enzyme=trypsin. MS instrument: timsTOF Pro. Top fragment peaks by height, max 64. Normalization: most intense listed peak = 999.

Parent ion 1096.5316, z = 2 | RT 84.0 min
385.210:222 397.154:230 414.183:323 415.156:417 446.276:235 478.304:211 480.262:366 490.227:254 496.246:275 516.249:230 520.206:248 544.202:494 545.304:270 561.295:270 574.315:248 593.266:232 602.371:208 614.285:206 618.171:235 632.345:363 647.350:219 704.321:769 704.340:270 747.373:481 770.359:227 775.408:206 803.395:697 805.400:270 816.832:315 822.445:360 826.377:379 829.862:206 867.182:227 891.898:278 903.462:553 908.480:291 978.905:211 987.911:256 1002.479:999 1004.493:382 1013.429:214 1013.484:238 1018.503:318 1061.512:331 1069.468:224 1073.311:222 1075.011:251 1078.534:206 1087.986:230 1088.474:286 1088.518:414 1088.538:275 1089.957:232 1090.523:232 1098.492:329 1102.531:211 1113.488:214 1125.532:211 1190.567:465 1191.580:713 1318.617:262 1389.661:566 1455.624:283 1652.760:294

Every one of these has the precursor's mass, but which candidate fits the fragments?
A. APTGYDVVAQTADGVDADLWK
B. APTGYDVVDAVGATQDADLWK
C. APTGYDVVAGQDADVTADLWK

A = APTGYDVVAQTADGVDADLWK.

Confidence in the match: near certain
Matched peaks: 1002.479 (b10), 704.321 (b7), 803.395 (b8), 1389.661 (y13), 903.462 (y8), 747.373 (y6), 1190.567 (y11), 632.345 (y5), 1018.503 (y9), 561.295 (y4), 1318.617 (y12), 490.227 (b5), 446.276 (y3), 385.210 (internal DVVA)